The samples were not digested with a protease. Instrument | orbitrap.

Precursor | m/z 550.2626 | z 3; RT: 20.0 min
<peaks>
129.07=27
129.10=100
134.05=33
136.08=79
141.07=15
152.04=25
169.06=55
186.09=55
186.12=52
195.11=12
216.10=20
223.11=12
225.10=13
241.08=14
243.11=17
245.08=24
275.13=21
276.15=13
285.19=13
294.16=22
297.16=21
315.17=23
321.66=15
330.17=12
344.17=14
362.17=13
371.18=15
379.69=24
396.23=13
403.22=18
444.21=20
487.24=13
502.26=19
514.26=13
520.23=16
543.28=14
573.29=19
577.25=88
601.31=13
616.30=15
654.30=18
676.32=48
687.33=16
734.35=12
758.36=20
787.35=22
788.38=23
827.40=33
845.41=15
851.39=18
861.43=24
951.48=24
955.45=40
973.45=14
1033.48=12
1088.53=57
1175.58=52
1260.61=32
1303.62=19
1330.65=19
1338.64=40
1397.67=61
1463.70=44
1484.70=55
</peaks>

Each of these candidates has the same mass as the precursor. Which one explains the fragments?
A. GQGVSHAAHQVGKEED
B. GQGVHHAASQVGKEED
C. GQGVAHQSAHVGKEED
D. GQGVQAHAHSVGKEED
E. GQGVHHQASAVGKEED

GQGVHHAASQVGKEED, option B. How many b and y ions match? 12 for A, 17 for B, 11 for C, 11 for D and 13 for E.

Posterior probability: 0.99
Fragment matches:
* 134.05 = y1
* 520.23 = y4
* 577.25 = y5
* 676.32 = y6
* 1033.48 = y10
* 654.30 = y12^2+
* 1463.70 = y14
* 186.09 = b2
* 243.11 = b3
* 616.30 = b6
* 687.33 = b7
* 344.17 = b7^2+
* 758.36 = b8
* 379.69 = b8^2+
* 845.41 = b9
* 973.45 = b10
* 487.24 = b10^2+
* 245.08 = y2-H2O
* 787.35 = y7-NH3
* 169.06 = b2-NH3
* 225.10 = b3-H2O
* 371.18 = b8-NH3^2+
* 827.40 = b9-H2O
* 955.45 = b10-H2O
* 285.19 = int. VGK
* 294.16 = int. GVH
* 297.16 = int. SQV-H2O
* 315.17 = int. SQV